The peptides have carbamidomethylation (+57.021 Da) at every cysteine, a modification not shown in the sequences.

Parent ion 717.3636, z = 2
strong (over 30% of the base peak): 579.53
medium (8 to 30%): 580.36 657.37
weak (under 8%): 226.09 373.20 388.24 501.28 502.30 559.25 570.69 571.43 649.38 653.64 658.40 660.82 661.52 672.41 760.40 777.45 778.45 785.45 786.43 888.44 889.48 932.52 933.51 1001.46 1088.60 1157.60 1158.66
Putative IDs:
#1 LYPQFQPGDNVR 0.99
Mods: none
Theoretical neutral mass: 1432.7099 Da
Precursor mass error: +1.9 ppm
Source protein: Large ribosomal subunit protein bL19 (rplS, Q601V5)
Residues: 16-27
Protein's organism: Mesomycoplasma hyopneumoniae
Observed mass: 1432.713 Da
Order not fixed by the main ion series: L1-Y2, P3-Q4, P7-D9, N10-R12
Peak labels:
388.24,y3
579.53,y10++
649.38,b5
657.37,y6
658.40,y6 M+1
760.40,b6-NH3
777.45,b6
778.45,b6 M+1
785.45,y7
786.43,y7 M+1
932.52,y8
933.51,y8 M+1
1157.60,y10
1158.66,y10 M+1

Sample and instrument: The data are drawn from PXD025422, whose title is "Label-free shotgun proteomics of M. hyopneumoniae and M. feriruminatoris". Species in the dataset: Mesomycoplasma hyopneumoniae 232 and Mycoplasma feriruminatoris. Whole-proteome label-free shotgun comparison of a slow-growing mycoplasma (M. hyopneumoniae) and a fast-growing one (M. feriruminatoris) to study proteome features linked to growth rate. Cells of each species were grown in their own medium, lysed with urea or SDS buffer, with two biological replicates per condition and species. Sample conditions: strain: 232; material: cells; medium: Hayflick medium without glucose with 0.5% sodium pyruvate; time: 48 h growth. Digestion was done with trypsin. MS2 spectra: CID, acquired on LTQ Orbitrap Velos. Low-resolution MS/MS; allow 0.5 m/z on fragment masses.